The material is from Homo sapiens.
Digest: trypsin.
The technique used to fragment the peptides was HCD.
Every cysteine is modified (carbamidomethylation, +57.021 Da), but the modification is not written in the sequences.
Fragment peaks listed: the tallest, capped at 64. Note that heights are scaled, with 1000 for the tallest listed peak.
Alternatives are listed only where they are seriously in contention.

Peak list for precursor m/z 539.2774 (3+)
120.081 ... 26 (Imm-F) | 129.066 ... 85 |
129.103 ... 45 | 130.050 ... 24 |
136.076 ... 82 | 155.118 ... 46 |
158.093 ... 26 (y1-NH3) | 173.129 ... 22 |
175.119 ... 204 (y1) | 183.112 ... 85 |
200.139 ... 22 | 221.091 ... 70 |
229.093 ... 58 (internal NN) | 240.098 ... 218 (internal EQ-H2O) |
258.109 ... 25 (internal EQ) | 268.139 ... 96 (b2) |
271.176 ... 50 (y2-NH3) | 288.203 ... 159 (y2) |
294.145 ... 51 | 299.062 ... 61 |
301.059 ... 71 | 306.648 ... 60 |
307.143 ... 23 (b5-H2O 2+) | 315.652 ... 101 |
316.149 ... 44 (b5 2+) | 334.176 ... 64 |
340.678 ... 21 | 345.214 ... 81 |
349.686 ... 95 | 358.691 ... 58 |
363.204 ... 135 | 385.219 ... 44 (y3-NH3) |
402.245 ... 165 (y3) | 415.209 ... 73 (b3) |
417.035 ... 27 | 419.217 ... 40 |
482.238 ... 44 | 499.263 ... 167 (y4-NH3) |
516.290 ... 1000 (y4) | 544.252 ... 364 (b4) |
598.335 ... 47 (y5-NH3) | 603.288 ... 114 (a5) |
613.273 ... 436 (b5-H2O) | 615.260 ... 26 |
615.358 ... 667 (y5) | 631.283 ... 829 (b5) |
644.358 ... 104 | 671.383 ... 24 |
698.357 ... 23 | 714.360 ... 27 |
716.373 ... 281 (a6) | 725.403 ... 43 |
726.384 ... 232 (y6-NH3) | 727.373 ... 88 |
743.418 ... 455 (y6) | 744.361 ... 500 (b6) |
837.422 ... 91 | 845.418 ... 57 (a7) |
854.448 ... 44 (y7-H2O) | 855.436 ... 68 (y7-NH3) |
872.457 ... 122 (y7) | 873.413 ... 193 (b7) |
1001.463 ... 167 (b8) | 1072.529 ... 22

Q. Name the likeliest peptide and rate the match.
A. [Gln->pyro-Glu]-QRFESIEQVNNLR
Confidence: 0.99

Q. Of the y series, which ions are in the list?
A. y1, y2, y3, y4, y5, y6 and y7.

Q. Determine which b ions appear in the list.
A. b2, b3, b4, b5, b6, b7 and b8.

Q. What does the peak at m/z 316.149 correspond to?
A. m/z 316.149 is b5 2+: the first 5 residues (QRFES), charge 2+.

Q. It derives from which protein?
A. MAPK/MAK/MRK overlapping kinase (MOK, Q9UQ07), residues 37 to 49.